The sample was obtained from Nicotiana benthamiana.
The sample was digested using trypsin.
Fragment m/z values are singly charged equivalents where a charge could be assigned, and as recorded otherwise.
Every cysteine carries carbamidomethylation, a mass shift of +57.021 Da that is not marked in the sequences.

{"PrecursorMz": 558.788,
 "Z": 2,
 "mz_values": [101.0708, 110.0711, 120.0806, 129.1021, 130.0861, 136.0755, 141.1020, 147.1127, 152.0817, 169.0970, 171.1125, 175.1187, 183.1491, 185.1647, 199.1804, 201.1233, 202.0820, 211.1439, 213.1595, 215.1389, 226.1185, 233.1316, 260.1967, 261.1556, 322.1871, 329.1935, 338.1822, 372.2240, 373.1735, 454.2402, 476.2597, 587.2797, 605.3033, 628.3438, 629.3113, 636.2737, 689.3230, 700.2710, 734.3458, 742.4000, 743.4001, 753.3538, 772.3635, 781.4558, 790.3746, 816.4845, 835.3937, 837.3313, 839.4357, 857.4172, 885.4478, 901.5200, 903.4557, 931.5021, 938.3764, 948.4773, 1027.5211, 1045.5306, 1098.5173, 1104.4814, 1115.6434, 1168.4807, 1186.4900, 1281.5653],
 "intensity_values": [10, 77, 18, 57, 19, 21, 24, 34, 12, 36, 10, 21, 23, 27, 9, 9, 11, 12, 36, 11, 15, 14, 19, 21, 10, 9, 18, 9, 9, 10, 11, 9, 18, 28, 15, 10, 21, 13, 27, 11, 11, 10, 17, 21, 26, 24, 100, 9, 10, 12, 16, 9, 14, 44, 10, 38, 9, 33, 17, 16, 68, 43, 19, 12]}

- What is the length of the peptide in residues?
  Peptide length = 10 residues.

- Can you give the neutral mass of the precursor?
  1115.561 Da, i.e. (m/z − 1.00728) × 2.

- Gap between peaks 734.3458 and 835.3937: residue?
  The gap amounts to 101.0479; the matching residue is threonine (T) at residue mass 101.0477.

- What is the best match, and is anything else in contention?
  APITEEFPGR (prob. 0.99)

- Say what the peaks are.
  [(120.08, "immonium F"), (141.10, "a_2"), (169.10, "b_2"), (175.12, "y_1"), (329.19, "y_3"), (476.26, "y_4"), (605.30, "y_5"), (734.35, "y_6"), (835.39, "y_7"), (948.48, "y_8"), (1027.52, "y_9-H2O"), (1045.53, "y_9")]

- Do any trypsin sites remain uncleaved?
  Missed sites: 0.

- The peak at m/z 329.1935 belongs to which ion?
  Peak at m/z 329.1935, assigned y_3: the last 3 residues (PGR), charge 1+.

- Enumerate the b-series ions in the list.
  b2.

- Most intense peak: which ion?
  m/z 835.3937 corresponds to y_7, i.e. the last 7 residues (TEEFPGR), charge 1+.